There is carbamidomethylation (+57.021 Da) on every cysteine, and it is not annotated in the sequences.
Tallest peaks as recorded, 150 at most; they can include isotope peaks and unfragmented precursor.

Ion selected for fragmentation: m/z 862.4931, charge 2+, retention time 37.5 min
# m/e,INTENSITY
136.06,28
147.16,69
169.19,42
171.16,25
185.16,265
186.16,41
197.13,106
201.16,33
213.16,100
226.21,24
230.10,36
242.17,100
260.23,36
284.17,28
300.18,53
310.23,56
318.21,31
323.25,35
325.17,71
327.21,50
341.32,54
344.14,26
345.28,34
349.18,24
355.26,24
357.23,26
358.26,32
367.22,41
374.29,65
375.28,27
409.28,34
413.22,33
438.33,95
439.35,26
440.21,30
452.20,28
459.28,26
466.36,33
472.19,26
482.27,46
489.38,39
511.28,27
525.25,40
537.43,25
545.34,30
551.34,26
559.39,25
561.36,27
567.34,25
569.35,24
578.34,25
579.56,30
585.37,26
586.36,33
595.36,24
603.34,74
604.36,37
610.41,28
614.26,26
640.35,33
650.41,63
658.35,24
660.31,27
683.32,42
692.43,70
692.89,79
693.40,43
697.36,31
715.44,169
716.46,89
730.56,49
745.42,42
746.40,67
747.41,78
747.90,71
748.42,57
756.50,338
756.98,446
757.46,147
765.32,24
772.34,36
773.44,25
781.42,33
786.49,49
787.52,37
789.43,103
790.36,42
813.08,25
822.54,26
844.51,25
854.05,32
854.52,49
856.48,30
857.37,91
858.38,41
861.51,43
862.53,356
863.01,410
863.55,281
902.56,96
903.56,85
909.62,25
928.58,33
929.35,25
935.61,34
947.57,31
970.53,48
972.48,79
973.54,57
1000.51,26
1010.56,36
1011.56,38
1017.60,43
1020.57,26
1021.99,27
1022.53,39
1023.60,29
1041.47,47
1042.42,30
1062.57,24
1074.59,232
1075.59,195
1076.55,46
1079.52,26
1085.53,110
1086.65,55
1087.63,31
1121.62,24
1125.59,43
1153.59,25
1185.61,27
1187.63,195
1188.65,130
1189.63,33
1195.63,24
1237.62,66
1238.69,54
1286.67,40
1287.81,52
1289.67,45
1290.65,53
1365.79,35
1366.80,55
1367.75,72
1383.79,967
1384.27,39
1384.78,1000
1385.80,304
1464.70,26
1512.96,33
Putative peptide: VIKPVLGDLWNDNIK - near certain, 99%
Chemical formula: C80H130N20O22
Mass error: +2.8 ppm
Backbone bonds with an ion: 13 of 14
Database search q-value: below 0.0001
Source protein: Methionine adenosyltransferase (Nmar_0085, A9A124)
Protein positions: 211-225
Residues the ladder does not order: V1-I2
Fragment annotation: 1383.79 (y12), 756.50 (y13^2), 185.16 (a2), 1074.59 (y9), 1187.63 (y10), 1075.59 (y9 13C), 1188.65 (y10 13C), 789.43 (y6), 213.16 (b2), 242.17 (y2-18), 902.56 (y7), 438.33 (b4), 603.34 (y5), 147.16 (y1), 374.29 (y3), 650.41 (b6), 341.32 (b3), 1017.60 (y8), 790.36 (y6 13C), 1286.67 (y11), 489.38 (y4), 604.36 (y5 13C), 260.23 (y2), 323.25 (b3-18), 1365.79 (y12-18), 935.61 (b9), 586.36 (y5-17), 357.23 (y3-17), 822.54 (b8), 439.35 (b4 13C), 1000.51 (y8-17), 537.43 (b5), 1121.62 (b10)

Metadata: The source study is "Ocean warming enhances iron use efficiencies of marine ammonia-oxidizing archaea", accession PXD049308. Organism of origin: Nitrosopumilus maritimus SCM1. Proteins were subjected to digestion with trypsin. Data were collected on Orbitrap Fusion. Fragments were measured at unit resolution, so match them within 0.5 m/z.